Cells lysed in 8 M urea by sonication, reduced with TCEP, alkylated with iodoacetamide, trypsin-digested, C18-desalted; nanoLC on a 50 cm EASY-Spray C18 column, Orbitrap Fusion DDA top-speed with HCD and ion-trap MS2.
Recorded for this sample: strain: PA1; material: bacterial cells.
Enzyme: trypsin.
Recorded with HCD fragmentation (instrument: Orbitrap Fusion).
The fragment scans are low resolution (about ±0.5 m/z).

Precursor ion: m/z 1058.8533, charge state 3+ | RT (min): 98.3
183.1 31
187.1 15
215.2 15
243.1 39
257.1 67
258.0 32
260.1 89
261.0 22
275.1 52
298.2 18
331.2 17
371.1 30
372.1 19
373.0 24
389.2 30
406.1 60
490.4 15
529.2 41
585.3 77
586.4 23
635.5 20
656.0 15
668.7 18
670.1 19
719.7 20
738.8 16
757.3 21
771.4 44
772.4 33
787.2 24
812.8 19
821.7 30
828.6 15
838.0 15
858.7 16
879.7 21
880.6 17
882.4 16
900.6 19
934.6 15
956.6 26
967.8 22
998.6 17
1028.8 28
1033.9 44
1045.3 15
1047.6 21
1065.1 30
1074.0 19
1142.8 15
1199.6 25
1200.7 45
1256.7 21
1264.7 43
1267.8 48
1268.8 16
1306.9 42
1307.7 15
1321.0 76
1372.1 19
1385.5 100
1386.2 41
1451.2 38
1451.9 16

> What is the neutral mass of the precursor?
From (m/z − 1.00728) × 3 we get 3173.538 Da.

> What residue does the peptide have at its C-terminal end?
Glycine, i.e. G.

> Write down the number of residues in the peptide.
The peptide is 30 residues long.

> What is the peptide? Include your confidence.
TRDIVGEGQTPISTGEMGDAILRELEMQAG
Estimated confidence: 99%

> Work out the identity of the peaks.
b3++ at 187.1 | y3-H2O at 257.1 | y3 at 275.1 | y4 at 406.1 | b10++ at 529.2 | b5 at 585.3 | b5 M+1 at 586.4 | b15++ at 757.3 | b7 at 771.4 | b16++ at 821.7 | b9 at 956.6 | b27+++ at 967.8 | b29+++ at 1033.9 | b21++ at 1065.1 | b23++ at 1199.6 | b25++ at 1321.0 | b26++ at 1385.5 | b27++ at 1451.2

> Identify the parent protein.
3-isopropylmalate dehydrogenase (leuB, A0AAX3WA53), residues 340 to 369.

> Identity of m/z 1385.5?
Assignment for m/z 1385.5: b26++, i.e. the first 26 residues (TRDIVGEGQTPISTGEMGDAILRELE), charge 2+.